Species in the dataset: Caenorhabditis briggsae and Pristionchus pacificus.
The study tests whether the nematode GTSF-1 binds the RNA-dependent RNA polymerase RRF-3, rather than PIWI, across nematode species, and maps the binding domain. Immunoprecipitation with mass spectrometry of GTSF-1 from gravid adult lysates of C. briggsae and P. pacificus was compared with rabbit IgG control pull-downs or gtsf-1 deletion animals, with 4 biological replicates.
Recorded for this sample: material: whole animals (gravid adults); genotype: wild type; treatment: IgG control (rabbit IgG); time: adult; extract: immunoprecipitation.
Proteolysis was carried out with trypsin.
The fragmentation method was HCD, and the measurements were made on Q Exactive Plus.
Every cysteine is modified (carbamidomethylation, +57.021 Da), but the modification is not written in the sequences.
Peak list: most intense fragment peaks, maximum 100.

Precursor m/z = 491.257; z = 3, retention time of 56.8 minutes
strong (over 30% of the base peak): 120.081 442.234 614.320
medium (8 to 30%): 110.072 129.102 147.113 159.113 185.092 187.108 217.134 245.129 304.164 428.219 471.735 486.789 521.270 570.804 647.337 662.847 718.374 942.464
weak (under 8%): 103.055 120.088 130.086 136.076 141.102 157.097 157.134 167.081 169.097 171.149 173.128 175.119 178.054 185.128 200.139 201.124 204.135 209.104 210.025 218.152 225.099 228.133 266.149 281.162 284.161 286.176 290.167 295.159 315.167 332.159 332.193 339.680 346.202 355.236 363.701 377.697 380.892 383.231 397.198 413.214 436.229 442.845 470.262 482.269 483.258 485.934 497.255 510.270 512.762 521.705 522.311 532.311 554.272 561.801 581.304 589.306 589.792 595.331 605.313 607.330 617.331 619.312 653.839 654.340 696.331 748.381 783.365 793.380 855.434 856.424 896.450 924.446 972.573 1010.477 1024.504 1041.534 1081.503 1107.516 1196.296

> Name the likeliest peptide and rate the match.
  FPSVVSHADSLNAK: almost certain, 99%

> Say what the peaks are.
y1+ at 147.113 | y2+ at 218.152 | y3+ at 332.193 | y5+ at 532.311 | y6+ at 647.337 | y7+ at 718.374 | y8+ at 855.434 | y8++ at 428.219 | y9+ at 942.464 | y9++ at 471.735 | y10+ at 1041.534 | y10++ at 521.270 | y11++ at 570.804 | y12++ at 614.320 | y13++ at 662.847 | y13+++ at 442.234 | b2+ at 245.129 | b3+ at 332.159 | b6+ at 617.331 | b7++ at 377.697 | b8++ at 413.214 | y1-H2O+ at 129.102 | y1-NH3+ at 130.086 | y2-H2O+ at 200.139 | y2-NH3+ at 201.124 | y3-NH3+ at 315.167 | y9-H2O+ at 924.446 | y10-NH3+ at 1024.504 | y10-NH3++ at 512.762 | y11-H2O++ at 561.801 | y12-H2O++ at 605.313 | y13-H2O++ at 653.839 | y13-NH3++ at 654.340 | a2+ at 217.134 | a3+ at 304.164 | int. PS-CO at 157.097 | int. SV-CO at 159.113 | int. PS-H2O at 167.081 | int. SV-H2O at 169.097 | int. PS at 185.092 | int. SV at 187.108 | int. HA at 209.104 | int. SH at 225.099 | int. LN at 228.133 | int. PSV-H2O at 266.149 | int. PSV at 284.161 | int. SVV at 286.176 | int. PSVV at 383.231 | int. PSVVS at 470.262 | imm. H at 110.072 | imm. F at 120.081